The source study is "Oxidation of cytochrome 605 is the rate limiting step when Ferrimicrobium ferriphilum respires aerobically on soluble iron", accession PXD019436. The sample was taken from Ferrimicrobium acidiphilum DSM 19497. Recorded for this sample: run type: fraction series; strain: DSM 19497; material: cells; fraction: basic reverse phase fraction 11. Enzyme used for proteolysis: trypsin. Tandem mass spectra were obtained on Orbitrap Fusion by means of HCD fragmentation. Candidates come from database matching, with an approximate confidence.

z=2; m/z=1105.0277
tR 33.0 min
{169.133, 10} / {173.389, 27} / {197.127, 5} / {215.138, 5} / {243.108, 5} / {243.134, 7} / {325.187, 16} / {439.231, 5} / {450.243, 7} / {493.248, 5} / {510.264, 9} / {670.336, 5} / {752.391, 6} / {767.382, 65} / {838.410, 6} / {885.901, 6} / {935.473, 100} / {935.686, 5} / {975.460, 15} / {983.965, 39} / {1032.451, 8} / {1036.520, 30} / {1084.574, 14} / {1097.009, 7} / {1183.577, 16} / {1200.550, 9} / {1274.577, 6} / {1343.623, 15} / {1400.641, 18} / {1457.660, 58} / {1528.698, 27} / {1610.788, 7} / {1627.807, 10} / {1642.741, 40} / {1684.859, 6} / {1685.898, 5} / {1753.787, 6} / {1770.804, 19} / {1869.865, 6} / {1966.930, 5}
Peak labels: 450.24 = y3+, 670.34 = y5+, 767.38 = y6+, 838.41 = y7+, 935.47 = y8+, 1036.52 = y9+, 1183.58 = y10+, 1343.62 = y11+, 1400.64 = y12+, 1457.66 = y13+, 1528.70 = y14+, 1642.74 = y15+, 1770.80 = y16+, 885.90 = y16++, 1869.87 = y17+, 1966.93 = y18+, 983.97 = y18++, 243.13 = b2+, 752.39 = b7+, 1274.58 = b12+, 1753.79 = y16-NH3+, 975.46 = y18-NH3++, 215.14 = a2+, 169.13 = PV-CO internal, 197.13 = PV internal, 243.11 = QN internal, 325.19 = PVQ internal, 439.23 = PVQN internal, 510.26 = PVQNA internal
Proposed peptide: LEPVQNAGGC[+57.0215]FTPAPGYFQR
Est. probability: 0.99
Formula: C99H145N27O29S
Monoisotopic mass: 2208.0422 Da
Cleavages seen: 15 of 19
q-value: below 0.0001
Species: Ferrimicrobium acidiphilum
Residues whose order the peaks leave open: L1-E2, G16-Y17, F18-R20